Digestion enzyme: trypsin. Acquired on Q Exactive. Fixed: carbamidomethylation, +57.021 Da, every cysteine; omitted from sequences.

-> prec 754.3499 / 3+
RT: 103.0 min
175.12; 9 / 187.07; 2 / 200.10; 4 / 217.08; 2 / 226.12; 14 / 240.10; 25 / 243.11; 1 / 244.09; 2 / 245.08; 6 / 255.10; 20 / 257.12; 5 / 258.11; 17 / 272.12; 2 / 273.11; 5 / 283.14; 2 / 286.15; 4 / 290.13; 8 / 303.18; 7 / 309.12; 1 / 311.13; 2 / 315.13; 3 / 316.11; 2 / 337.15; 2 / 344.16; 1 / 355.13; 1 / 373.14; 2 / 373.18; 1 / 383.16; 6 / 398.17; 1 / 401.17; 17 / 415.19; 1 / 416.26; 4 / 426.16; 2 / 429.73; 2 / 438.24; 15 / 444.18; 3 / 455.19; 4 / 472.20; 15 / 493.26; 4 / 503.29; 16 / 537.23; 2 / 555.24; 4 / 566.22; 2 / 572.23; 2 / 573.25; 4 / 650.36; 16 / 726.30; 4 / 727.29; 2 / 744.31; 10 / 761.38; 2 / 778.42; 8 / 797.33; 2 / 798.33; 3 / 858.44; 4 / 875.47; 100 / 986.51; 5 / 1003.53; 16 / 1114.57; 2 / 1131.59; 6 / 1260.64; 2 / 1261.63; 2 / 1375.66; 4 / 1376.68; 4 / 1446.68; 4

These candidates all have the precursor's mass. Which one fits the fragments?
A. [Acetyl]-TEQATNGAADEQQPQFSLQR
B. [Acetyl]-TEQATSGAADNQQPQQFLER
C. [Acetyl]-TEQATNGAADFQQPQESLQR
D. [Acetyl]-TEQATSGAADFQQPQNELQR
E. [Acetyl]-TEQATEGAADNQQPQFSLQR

Answer A: [Acetyl]-TEQATNGAADEQQPQFSLQR. Count of matched b and y ions: 18 for A, 5 for B, 13 for C, 7 for D and 14 for E.

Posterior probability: 0.99
What each peak is: y1 (175.12), internal-AD (187.07), internal-QA (200.10), internal-DE-CO (217.08), internal-QP (226.12), internal-EQ-H2O (240.10), internal-NGA (243.11), internal-DE (245.08), b2-H2O (255.10), internal-QQ (257.12), internal-EQ (258.11), b2 (273.11), y2-NH3 (286.15), y2 (303.18), internal-GAAD (315.13), internal-ADE (316.11), internal-ATNG (344.16), internal-DEQ-H2O (355.13), internal-DEQ (373.14), internal-PQF (373.18), b3-H2O (383.16), b3 (401.17), internal-QATN (415.19), y3 (416.26), y7-NH3^2 (429.73), y7^2 (438.24), b4 (472.20), y8-H2O^2 (493.26), y4 (503.29), b5-H2O (555.24), b5 (573.25), y5 (650.36), b7-H2O (726.30), b7-NH3 (727.29), b7 (744.31), y6 (778.42), b8-NH3 (798.33), y7-NH3 (858.44), y7 (875.47), y8-NH3 (986.51), y8 (1003.53), y9-NH3 (1114.57), y9 (1131.59), y10 (1260.64), y10 M+1 (1261.63), y11 (1375.66), y12 (1446.68)